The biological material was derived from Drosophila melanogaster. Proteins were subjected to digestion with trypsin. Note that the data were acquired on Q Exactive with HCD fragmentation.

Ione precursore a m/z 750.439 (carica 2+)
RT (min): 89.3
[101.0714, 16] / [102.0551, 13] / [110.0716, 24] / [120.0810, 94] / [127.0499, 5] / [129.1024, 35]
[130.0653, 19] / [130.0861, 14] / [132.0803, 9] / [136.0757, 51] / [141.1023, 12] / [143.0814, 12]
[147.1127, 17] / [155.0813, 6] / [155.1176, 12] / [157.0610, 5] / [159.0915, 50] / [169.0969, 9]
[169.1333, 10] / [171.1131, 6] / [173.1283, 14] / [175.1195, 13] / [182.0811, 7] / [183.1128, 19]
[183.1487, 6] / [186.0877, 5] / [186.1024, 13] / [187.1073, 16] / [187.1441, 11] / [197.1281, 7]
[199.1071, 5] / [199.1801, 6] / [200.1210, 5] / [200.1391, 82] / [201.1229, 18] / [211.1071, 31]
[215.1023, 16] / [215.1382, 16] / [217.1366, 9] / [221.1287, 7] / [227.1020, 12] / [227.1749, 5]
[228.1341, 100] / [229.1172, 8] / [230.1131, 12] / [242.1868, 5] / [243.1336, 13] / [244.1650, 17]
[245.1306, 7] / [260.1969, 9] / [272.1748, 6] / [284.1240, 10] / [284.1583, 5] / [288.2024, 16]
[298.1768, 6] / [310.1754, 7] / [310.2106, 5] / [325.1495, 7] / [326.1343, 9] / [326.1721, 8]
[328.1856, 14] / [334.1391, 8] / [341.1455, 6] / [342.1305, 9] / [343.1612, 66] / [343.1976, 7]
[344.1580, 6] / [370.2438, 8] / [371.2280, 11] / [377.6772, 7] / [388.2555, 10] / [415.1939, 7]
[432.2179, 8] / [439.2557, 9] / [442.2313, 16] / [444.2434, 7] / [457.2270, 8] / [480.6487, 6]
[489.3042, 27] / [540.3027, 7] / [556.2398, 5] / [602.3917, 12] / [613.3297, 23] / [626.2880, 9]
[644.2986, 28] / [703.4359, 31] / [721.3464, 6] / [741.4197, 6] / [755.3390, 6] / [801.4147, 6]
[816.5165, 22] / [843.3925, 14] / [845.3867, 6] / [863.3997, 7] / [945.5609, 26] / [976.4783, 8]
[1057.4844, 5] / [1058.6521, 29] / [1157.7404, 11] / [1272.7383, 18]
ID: NLDVLEITLTQLK
ID confidence: 99%
Modified residues: none | Formula: C67H118N16O22 | Share of listed intensity explained: 43% | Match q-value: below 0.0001 | Measured neutral mass: 1498.863 Da | Stretches of unproven order: N1-L2
Fragment annotation: 101.07 immonium Q, 102.06 immonium E, 129.10 y1-H2O, 130.09 y1-NH3, 147.11 y1, 200.14 a2, 211.11 b2-NH3, 228.13 b2, 242.19 y2-H2O, 260.20 y2, 325.15 b3-H2O, 326.13 b3-NH3, 328.19 int. LDV, 343.16 b3, 343.20 int. LTQ, 370.24 y3-H2O, 371.23 y3-NH3, 388.26 y3, 442.23 b4, 444.24 int. TLTQ, 457.23 int. DVLE, 489.30 y4, 602.39 y5, 703.44 y6, 816.52 y7, 945.56 y8, 1058.65 y9, 1272.74 y11